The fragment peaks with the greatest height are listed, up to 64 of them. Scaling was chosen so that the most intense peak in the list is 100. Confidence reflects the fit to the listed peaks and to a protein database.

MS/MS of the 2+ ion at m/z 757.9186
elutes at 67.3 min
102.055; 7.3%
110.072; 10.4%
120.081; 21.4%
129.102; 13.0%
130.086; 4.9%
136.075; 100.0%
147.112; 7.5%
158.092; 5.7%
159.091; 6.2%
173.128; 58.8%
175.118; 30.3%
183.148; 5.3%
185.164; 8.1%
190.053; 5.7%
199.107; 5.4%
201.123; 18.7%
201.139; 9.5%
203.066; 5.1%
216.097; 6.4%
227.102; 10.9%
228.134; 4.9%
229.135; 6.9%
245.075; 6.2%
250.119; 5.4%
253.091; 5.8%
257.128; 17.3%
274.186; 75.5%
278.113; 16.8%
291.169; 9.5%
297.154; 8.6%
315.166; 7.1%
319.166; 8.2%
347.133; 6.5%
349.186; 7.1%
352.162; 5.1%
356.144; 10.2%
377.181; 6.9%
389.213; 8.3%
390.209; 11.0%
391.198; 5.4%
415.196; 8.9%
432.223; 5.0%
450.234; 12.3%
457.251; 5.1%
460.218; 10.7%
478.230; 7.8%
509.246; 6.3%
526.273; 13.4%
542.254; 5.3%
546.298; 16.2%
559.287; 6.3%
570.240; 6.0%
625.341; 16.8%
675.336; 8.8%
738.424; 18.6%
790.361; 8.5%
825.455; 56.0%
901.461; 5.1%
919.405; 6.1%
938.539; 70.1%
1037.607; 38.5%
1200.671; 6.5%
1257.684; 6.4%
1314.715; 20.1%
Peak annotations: [(110.072, "H immonium"), (136.075, "Y immonium"), (158.092, "y1-NH3"), (173.128, "a2"), (175.118, "y1"), (201.123, "b2"), (228.134, "internal LGG"), (253.091, "internal HD"), (274.186, "y2"), (278.113, "internal GGY"), (297.154, "b4-H2O"), (315.166, "b4"), (352.162, "internal VHD"), (377.181, "internal GGYV"), (389.213, "y3"), (391.198, "internal LGGY"), (450.234, "a5"), (460.218, "b5-H2O"), (478.230, "b5"), (509.246, "y4-NH3"), (526.273, "y4"), (559.287, "b6-H2O"), (625.341, "y5"), (738.424, "y6"), (825.455, "y7"), (938.539, "y8"), (1037.607, "y9"), (1200.671, "y10"), (1257.684, "y11"), (1314.715, "y12")]
ID: SLGGYVLSLVHDVR (99%)
Modified residues: none; Precursor mass error: -1.7 ppm; Taxon: Homo sapiens; Residues whose order the peaks leave open: S1-L2

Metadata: Origin (species): Homo sapiens. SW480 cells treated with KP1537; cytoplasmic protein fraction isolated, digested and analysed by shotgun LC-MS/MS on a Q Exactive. Sample conditions: strain: SW480; material: colon carcinoma cells; treatment: KP1537; extract: cytoplasmic fraction; method: shotgun LC-MS/MS, Q Exactive. Proteolytic enzyme: trypsin. Precursors were fragmented using HCD.